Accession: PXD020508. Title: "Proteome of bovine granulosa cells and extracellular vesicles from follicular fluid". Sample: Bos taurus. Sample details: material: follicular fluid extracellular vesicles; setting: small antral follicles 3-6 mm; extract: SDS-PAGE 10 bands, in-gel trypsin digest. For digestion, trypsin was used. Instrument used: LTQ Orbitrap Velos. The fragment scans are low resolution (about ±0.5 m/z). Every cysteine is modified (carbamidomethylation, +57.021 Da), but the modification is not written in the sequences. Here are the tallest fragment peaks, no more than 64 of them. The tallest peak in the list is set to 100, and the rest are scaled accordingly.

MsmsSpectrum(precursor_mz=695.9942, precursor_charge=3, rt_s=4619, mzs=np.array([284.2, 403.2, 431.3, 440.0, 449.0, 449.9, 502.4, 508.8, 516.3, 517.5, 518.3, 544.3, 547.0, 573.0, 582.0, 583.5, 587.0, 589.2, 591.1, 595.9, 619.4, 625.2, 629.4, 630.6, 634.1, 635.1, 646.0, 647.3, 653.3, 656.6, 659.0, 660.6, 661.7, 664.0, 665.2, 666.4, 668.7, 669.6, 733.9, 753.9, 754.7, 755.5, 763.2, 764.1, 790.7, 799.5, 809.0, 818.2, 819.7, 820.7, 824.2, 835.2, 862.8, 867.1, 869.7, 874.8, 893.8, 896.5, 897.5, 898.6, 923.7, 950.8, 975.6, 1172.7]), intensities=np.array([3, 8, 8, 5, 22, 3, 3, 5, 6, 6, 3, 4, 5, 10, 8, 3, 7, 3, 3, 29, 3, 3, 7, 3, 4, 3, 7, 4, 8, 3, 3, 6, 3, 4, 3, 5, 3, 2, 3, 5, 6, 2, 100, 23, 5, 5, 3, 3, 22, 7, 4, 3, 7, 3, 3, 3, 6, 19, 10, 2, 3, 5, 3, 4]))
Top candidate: EGDFIFSKEHPDTFNFR [near certain]
Mods: none | Chemical formula: C96H132N24O29 | Precursor mass error: +0.8 ppm | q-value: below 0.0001 | Source protein: Prostaglandin F2 receptor negative regulator (PTGFRN, F1MT41) | Taxon: Bos taurus | Precursor neutral mass: 2084.961 Da | Residues whose order the peaks leave open: E1-F4, F6-S7, D12-R17
Peak identities:
| m/z | ion |
|---|---|
| 799.5 | y6 |
| 896.5 | y7 |
| 517.5 | y8²⁺ |
| 582.0 | y9²⁺ |
| 646.0 | y10²⁺ |
| 763.2 | y12²⁺ |
| 819.7 | y13²⁺ |
| 573.0 | y9-H2O²⁺ |
| 449.0 | b4 or y7²⁺ |
| 595.9 | b10²⁺ or y14³⁺ |
| 897.5 | y7 iso1 |